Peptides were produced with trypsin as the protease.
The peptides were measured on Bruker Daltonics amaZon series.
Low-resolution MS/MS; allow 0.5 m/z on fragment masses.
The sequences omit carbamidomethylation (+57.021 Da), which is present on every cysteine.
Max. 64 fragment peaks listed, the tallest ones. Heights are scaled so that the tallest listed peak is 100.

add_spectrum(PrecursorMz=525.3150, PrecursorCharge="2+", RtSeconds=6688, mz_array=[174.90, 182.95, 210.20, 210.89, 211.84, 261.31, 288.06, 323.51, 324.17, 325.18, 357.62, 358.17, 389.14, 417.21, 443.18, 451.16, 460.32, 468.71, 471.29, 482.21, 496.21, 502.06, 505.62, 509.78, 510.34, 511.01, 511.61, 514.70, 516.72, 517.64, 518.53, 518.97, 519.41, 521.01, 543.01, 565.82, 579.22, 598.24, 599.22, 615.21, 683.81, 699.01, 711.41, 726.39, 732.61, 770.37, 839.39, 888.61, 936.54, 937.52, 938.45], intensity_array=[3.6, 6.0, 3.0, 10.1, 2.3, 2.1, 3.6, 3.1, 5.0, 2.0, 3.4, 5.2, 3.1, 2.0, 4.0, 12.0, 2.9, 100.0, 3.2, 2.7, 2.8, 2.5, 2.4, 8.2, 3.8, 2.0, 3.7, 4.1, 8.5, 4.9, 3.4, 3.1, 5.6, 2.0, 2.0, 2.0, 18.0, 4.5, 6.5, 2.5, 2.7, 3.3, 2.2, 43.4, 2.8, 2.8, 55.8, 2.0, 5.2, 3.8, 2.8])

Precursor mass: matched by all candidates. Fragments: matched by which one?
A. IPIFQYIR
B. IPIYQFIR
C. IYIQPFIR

A, sequence IPIFQYIR. b and y ions with a match: 12 for A, 9 for B and 6 for C.

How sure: 0.99
Annotation: b2+ 210.89; y2+ 288.06; b3+ 324.17; a4+ 443.18; y3+ 451.16; y7++ 468.71; b4+ 471.29; y4+ 579.22; b5+ 599.22; y5+ 726.39; y6+ 839.39; y7+ 936.54; y7+ isotope 937.52